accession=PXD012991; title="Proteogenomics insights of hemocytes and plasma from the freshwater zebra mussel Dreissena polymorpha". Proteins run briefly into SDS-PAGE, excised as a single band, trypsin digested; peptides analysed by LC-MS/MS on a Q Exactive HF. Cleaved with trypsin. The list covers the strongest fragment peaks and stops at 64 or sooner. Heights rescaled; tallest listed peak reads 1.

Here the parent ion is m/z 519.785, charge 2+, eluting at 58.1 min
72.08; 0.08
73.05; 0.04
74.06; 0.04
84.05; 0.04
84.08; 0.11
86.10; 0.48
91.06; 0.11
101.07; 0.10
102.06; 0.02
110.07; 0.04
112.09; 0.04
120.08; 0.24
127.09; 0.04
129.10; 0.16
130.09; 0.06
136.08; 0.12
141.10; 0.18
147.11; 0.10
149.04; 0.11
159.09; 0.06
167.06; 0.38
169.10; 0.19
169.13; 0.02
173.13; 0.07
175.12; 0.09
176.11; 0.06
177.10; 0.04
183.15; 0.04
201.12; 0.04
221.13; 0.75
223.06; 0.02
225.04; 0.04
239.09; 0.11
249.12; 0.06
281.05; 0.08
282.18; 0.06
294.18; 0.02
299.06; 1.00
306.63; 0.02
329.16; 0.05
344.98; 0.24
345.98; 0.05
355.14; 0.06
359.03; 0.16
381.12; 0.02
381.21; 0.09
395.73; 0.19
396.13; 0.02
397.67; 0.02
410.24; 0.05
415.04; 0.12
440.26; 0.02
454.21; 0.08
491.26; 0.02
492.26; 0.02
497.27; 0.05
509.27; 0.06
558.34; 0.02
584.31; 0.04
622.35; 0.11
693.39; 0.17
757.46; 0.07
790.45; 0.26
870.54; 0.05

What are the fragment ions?
y1 147.11
y2 294.18
y3 381.21
y4 509.27
y5 622.35
y6 693.39
y7 790.45
y7^2 395.73
b2 249.12
y1-H2O 129.10
y1-NH3 130.09
y4-H2O 491.26
a1 74.06
a2 221.13
PAI internal 282.18
PAIQ internal 410.24
PAIQS internal 497.27
immonium Q-NH3 84.05
immonium K-NH3 84.08
immonium L/I 86.10
immonium Q 101.07
immonium F 120.08

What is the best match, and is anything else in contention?
TFPAIQSFK
Confidence: high, 99%

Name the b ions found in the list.
b2.

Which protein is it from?
Sulfide:quinone oxidoreductase, mitochondrial (DPMN_095650, A0A9D4L8D2), residues 163 to 171.

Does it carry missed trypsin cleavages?
Missed cleavages: none.

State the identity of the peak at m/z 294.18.
mz=294.18; ion=y2; description=the last 2 residues (FK), charge 1+